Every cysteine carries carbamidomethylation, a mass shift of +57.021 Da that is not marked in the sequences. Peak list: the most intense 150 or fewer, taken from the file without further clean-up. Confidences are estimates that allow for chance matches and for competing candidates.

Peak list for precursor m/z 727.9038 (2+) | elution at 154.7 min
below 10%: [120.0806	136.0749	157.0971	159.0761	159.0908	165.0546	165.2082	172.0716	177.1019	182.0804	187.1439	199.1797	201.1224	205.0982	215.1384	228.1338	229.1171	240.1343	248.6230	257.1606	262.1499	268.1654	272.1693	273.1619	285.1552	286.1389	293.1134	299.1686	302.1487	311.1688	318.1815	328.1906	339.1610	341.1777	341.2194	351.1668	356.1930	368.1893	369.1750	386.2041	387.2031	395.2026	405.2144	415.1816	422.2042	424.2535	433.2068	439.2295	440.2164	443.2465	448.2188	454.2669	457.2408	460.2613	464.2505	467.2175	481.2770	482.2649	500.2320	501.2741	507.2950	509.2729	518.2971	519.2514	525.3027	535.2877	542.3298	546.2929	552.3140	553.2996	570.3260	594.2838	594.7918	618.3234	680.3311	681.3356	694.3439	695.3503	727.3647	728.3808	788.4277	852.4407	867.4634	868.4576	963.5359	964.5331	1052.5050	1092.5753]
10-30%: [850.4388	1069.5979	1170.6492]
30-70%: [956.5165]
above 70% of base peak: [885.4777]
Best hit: GNLTLAPGLVAGESR - 99%
PTMs: none
Molecular formula: C62H107N19O21
Calculated monoisotopic mass: 1453.7889 Da
Mass error: +2.9 ppm
Intensity explained: 67%
Bond coverage: 10 of 14
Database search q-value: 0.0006
Termini: one end was not made by the enzyme
Stretches of unproven order: G1-N2, G8-L9, G12-E13, S14-R15
Peak identities: y9+ (885.4777); y10+ (956.5165); y11+ (1069.5979); y12+ (1170.6492); b6-NH3+ (553.2996); b6-H2O+ (552.3140); b4-H2O+ (368.1893); b6+ (570.3260); y8+ (788.4277); b2+ (172.0716); b4+ (386.2041); b3+ (285.1552); y9-H2O+ (867.4634); b5-H2O+ (481.2770); int NL (228.1338); y9++ (443.2465); y5+ (519.2514); y6+ (618.3234); int LT (215.1384); b5-NH3+ (482.2649); int GLVA (341.2194); y2+ (262.1499); y4+ (448.2188); a6+ (542.3298); b4-NH3+ (369.1750); int LT-CO (187.1439); int PGL (268.1654); a3+ (257.1606)

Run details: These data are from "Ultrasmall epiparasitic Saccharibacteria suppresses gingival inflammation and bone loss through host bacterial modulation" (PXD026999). The sample was sourced from Schaalia odontolytica. The sample: material: cell wall; medium: brain heart infusion (BHI) broth; time: 24 h growth; extract: mutanolysin-released cell wall proteins. Proteins were digested with trypsin. Instrument = Orbitrap Fusion.